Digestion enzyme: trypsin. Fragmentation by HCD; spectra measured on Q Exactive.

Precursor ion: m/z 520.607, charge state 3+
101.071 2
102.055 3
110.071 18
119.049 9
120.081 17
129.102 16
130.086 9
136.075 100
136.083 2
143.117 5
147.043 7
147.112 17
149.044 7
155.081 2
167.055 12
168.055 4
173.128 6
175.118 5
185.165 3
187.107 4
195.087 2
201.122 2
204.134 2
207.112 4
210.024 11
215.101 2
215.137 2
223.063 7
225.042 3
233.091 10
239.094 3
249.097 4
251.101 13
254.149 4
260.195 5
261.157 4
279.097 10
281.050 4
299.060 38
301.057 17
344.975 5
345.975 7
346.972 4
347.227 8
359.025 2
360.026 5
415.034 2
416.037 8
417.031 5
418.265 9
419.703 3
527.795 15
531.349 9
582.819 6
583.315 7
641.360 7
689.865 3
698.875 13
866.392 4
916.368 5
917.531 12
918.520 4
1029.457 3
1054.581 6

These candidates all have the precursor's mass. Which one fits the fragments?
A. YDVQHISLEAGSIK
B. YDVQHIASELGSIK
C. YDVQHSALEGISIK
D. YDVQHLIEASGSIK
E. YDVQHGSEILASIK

Option E: YDVQHGSEILASIK. Matching b and y ions: 9 for A, 9 for B, 9 for C, 9 for D and 13 for E.

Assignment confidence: near certain
Ion assignments:
101.071	imm. Q
102.055	imm. E
110.071	imm. H
129.102	y1-H2O
130.086	y1-NH3
136.075	imm. Y
147.112	y1
187.107	internal-DV-CO
195.087	internal-HG
201.122	y4-NH3++
215.101	internal-DV
251.101	a2
260.195	y2
279.097	b2
347.227	y3
418.265	y4
527.795	y10++
531.349	y5
582.819	y11-H2O++
583.315	y11-NH3++
641.360	y12++
689.865	y13-H2O++
698.875	y13++
916.368	b8
917.531	y9
1029.457	b9
1054.581	y10